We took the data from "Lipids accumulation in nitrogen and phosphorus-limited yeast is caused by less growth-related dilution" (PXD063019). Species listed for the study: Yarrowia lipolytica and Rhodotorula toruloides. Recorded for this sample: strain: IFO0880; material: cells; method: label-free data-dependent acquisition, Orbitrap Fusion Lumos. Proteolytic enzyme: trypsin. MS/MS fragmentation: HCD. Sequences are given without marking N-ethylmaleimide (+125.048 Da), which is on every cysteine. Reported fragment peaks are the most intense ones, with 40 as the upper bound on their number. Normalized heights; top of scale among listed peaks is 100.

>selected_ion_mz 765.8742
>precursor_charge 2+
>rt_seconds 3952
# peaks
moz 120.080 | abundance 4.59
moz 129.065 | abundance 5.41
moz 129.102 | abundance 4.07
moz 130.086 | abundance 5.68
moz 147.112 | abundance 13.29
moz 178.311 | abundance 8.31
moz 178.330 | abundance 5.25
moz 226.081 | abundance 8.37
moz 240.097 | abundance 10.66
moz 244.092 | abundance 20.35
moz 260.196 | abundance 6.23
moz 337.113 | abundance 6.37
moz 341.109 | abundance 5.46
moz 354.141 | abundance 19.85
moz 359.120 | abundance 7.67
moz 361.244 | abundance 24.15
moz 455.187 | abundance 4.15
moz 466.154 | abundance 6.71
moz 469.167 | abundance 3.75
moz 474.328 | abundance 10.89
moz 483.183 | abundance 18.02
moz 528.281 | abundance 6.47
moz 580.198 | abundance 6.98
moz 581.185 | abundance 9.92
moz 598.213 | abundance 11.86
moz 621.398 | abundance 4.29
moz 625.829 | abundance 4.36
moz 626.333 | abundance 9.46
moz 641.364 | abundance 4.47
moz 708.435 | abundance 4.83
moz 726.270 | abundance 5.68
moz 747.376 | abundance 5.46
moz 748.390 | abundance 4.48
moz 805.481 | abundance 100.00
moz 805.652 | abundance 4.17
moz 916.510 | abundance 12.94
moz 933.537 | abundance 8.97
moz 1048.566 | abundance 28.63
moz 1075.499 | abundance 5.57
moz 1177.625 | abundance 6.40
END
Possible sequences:
1. [Gln->pyro-Glu]-QQNEDQPSFITIK (99%)
Elemental formula: C67H103N17O24; Error: -1.5 ppm; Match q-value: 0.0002; Neutral mass: 1529.734 Da; Residues whose order the peaks leave open: Q1-Q2
Interpreted peaks: {"147.11": "y1", "260.20": "y2", "361.24": "y3", "474.33": "y4", "621.40": "y5", "708.44": "y6", "805.48": "y7", "933.54": "y8", "1048.57": "y9", "1177.63": "y10", "240.10": "b2", "354.14": "b3", "483.18": "b4", "598.21": "b5", "726.27": "b6", "129.10": "y1-H2O", "130.09": "y1-NH3", "916.51": "y8-NH3", "337.11": "b3-NH3", "466.15": "b4-NH3", "580.20": "b5-H2O", "581.19": "b5-NH3", "455.19": "a4", "226.08": "internal NE-H2O", "244.09": "internal NE", "341.11": "internal NED-H2O", "359.12": "internal NED", "120.08": "immonium F"}